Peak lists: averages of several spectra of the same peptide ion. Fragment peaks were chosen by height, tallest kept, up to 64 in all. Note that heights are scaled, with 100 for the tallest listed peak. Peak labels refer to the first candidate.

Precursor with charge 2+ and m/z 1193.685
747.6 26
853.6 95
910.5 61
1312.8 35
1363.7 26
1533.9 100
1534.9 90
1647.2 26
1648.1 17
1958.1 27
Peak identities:
747.6: y4
853.6: b6
910.5: b7
1312.8: b11
1363.7: y10
1533.9: y12
1534.9: y12+i
1647.2: y13
1648.1: y13+i
Suggested sequence: (tmt)-EAPVNIGLAAFDVLEEIK(tmt)
Confidence in the match: 90%
Mods: a TMT 6/10/11-plex tag on the N-terminus and a TMT 6/10/11-plex tag on K18
Elemental formula: C104[13C]8H182N22[15N]2O32
Monoisotopic mass: 2385.3561 Da
Share of listed intensity explained: 95%
Bonds covered: 6 of 17

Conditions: Sample: Zea mays. Note that fragmentation was by CID. Fragment masses are of low resolution, good to about 0.5 m/z.